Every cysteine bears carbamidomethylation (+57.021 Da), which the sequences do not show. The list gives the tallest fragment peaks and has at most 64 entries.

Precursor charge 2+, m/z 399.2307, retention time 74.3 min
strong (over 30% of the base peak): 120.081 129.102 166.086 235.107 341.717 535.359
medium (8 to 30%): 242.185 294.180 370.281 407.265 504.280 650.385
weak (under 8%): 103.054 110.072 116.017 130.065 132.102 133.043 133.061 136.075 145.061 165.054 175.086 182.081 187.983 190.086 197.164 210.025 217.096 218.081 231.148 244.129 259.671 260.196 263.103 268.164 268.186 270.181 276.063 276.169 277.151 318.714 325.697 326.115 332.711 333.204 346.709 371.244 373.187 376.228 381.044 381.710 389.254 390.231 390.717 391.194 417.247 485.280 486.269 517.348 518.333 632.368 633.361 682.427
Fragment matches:
| m/z | ion |
|---|---|
| 166.09 | y1 +F |
| 294.18 | y2 +K |
| 407.27 | y3 +L |
| 650.39 | y6 +SVG |
| 325.70 | y6^2+ |
| 235.11 | b2 +FS |
| 391.19 | b4 +VG |
| 504.28 | b5 +L |
| 632.37 | b6 +K |
| 276.17 | y2-H2O |
| 277.15 | y2-NH3 |
| 389.25 | y3-H2O |
| 633.36 | y6-NH3 |
| 217.10 | b2-H2O |
| 373.19 | b4-H2O |
| 486.27 | b5-H2O |
| 390.72 | prec-NH3^2+ |
| 242.19 | internal LK |
| 244.13 | internal SVG |
| 270.18 | internal VGL |
| 120.08 | imm(F) |
Proposed sequence: FSVGLKF - 98%
Chemical formula: C40H60N8O9
Calculated mass: 796.4483 Da
Error: -1.9 ppm
Order not shown by the fragments: V3-G4

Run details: The biological source of the sample is Homo sapiens. Sample details: material: prefrontal cortex, sarkosyl-insoluble filament extract; clinical group: FTLD-TDP type C; extract: sarkosyl-insoluble, chymotrypsin digest; fraction: 1. Enzyme: chymotrypsin. Instrument and fragmentation method: Q Exactive Plus, HCD.